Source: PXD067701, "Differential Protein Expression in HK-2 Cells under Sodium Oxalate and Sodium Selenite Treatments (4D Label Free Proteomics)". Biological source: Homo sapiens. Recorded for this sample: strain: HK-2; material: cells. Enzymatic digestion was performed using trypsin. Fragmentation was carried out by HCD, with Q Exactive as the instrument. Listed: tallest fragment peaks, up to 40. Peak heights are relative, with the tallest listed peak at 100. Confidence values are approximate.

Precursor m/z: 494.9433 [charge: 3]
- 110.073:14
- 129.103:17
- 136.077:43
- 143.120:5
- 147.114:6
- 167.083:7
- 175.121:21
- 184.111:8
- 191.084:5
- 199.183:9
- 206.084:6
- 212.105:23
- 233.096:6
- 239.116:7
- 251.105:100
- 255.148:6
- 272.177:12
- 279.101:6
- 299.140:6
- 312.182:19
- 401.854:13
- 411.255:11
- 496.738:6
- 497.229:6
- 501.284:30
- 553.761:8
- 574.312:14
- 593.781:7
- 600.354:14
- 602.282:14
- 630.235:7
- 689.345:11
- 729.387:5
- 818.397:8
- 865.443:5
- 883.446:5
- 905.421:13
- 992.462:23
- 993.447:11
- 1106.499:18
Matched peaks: 110.073 [imm H], 175.121 [y1], 199.183 [a2], 255.148 [y2-NH3], 272.177 [y2], 501.284 [y4], 600.354 [y5], 729.387 [y6], 865.443 [b8-H2O], 883.446 [b8]
Likeliest peptide: LLTHSTTEVTQPR (probable, 90%)
Mods: none; Formula: C63H107N19O22; Monoisotopic mass: 1481.7838 Da; Precursor mass error: +16.3 ppm; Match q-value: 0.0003; Protein: General transcription factor II-I (GTF2I, P78347); Protein positions: 543-555; Protein's organism: Homo sapiens; Residues whose order the peaks leave open: L1-T7, T10-Q11